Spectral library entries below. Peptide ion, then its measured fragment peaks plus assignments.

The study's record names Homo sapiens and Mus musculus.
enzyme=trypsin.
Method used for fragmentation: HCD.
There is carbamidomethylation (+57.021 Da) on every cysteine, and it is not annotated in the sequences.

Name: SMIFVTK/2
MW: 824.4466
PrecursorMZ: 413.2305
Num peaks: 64
110.071 6
120.081 24 imm. F
129.102 34 y1-H2O
130.086 14 y1-NH3
136.076 11
143.081 100
143.095 4
147.113 28 y1
169.133 3
171.077 3
173.129 7 VT-CO internal
175.120 5
185.165 8
186.124 3
191.085 80 a2
197.128 13
200.139 8
201.124 9 VT internal
204.134 16
215.139 3
217.135 20
219.080 29 b2
219.149 9 FV-CO internal
225.123 4
230.149 11 y2-H2O
233.164 12 IF-CO internal
240.170 3
242.148 2
245.128 9
247.144 8 FV internal
248.161 46 y2
260.196 3
261.160 28 IF internal
283.203 3
315.166 7
332.198 3
333.180 3
338.207 5
344.198 3
347.228 20 y3
360.228 5 IFV internal
396.217 3
416.228 4
445.277 8
461.279 4 IFVT internal
480.246 7
494.298 34 y4
527.286 3
558.359 10
559.354 3
579.313 10
589.372 3 y5-H2O
593.321 3
594.325 4
598.353 7
607.380 56 y5
610.349 3
611.348 4
660.398 4
723.422 3
724.437 5
726.380 10
738.417 4 y6
782.467 4
Chance of being right: 0.99

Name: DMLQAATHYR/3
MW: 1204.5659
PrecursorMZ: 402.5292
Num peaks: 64
110.071 39 imm. H
120.081 41
129.102 37
130.087 16
131.118 33
136.075 25 imm. Y
143.118 36
147.113 28
152.071 15
153.066 12
157.097 15
159.091 23
171.076 91
171.094 6
171.112 26
172.109 7
175.119 36 y1
185.092 7
185.164 16
197.129 7
213.087 8
213.160 8
214.157 6
219.080 75 a2
225.124 11
238.125 14 y3++
242.149 29
247.074 21 b2
248.161 7
270.181 26
288.649 7 y4++
291.160 26
324.152 11
338.183 19 y2
341.219 9
342.129 7
359.685 14 y6++
384.202 16
395.185 10
414.709 30 y7-H2O++
415.205 43 y7-NH3++
419.718 27
427.233 8
442.199 7
444.256 100
456.245 10
462.737 9
469.251 27
475.239 20 y3
512.785 10
554.309 13
564.293 7
576.289 19 y4
581.315 51
590.357 7
607.806 6
647.323 25 y5
705.385 28
718.364 62 y6
767.395 38
829.399 10 y7-NH3
838.431 51
846.426 9 y7
937.500 17
Chance of being right: 0.99

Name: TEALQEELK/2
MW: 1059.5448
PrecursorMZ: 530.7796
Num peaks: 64
110.071 12
120.081 31
129.102 13 y1-H2O
130.086 8 y1-NH3
133.043 4
136.075 9
140.070 14
147.113 17 y1
157.134 6 AL-CO internal
159.076 5
159.092 3
168.065 11
175.119 5
177.102 21
183.149 3
185.092 12
185.127 4 AL internal
187.144 3
197.128 4
201.087 3 EA internal
201.123 3
203.102 84 a2
205.098 3
213.087 4 b2-H2O
227.101 4
231.097 59 b2
233.129 3
235.144 4
242.150 4 LQ internal
251.067 3
258.109 4 QE internal
260.196 8 y2
261.124 3
284.124 4 b3-H2O
302.134 20 b3
313.186 5 ALQ internal
371.228 3 y3-H2O
373.209 11
387.150 6 QEE internal
389.239 6 y3
442.228 4 EALQ internal
484.235 3
500.234 4 LQEE internal
518.282 13 y4
571.272 9
575.297 3
586.368 3
613.289 3
628.334 7 y5-H2O
629.314 11 y5-NH3
646.340 21 y5
662.321 8
684.308 5
693.301 4
731.332 6
759.424 29 y6
797.361 5
800.389 3
813.336 3
830.461 100 y7
903.419 3
941.501 3 y8-H2O
959.506 10 y8
960.456 3
Chance of being right: 0.99

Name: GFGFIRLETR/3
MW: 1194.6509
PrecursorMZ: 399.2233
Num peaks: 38
112.087 2 imm. R-NH3
120.081 56 imm. F
136.075 10
147.044 1
147.113 1
158.092 2 y1-NH3
175.119 6 y1
177.102 58 a2
205.097 8 b2
233.165 1
253.166 1
262.119 1 b3
276.166 13 y2
277.166 1
337.702 1 y5++
383.540 1
385.730 1 y6-NH3++
393.221 5 prec-H2O+++
394.239 5 y6++
394.747 1
405.209 1 y3
459.265 1 y7-NH3++
467.777 9 y7++
474.279 3 GFIR internal
487.775 3 y8-NH3++
496.287 100 y8++
501.279 1
518.293 4 y4
569.819 1 y9++
634.391 5
650.405 1
657.362 5 y5-NH3
688.412 3
716.405 10
770.451 5 y6-NH3
773.450 1 b7-H2O
817.459 2
835.467 2
Chance of being right: 0.99

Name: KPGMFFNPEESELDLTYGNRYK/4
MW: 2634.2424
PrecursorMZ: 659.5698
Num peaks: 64
110.071 12
115.087 7
120.081 100 imm. F
129.102 45 y1-H2O
130.086 11 y1-NH3
136.076 28 imm. Y
147.113 18 y1
155.082 8 PG internal
157.134 11
175.119 8
183.150 8
185.128 7
189.087 7 ES-CO internal
199.071 8 ES-H2O internal
199.107 25 PE-CO internal
201.123 12 LD-CO internal
215.139 8 LT internal
217.080 14 ES internal
227.102 30 PE internal
229.119 9 LD internal
244.093 7
262.119 7 FN internal
286.122 9 PGM internal
328.114 10
356.147 15 PEE internal
400.707 9 y6++
405.196 9
411.704 7 b7++
414.215 11 b4
433.189 11 PGMF internal
451.227 13 y7++
507.771 9 y8++
561.284 35 b5
565.289 9 y9++
580.260 7 b10-H2O++
599.288 19
605.290 31 y15+++
621.828 19 y10++
637.344 39 y5
650.815 9
686.355 10 y11++
708.355 42 b6
729.862 30 y12++
777.375 9
782.308 10
785.377 25 y13-H2O++
794.387 63 y13++
800.411 48 y6
804.382 8 b7-H2O
805.372 22 b7-NH3
822.395 90 b7
849.902 17 y14-H2O++
850.405 22 y14-NH3++
858.907 21 y14++
889.424 23
898.434 8 y15-H2O++
898.926 10 y15-NH3++
901.452 56 y7
907.434 46 y15++
978.489 8
1014.533 24 y8
1048.494 7 b9
1129.560 29 y9
1242.650 12 y10
Chance of being right: 0.99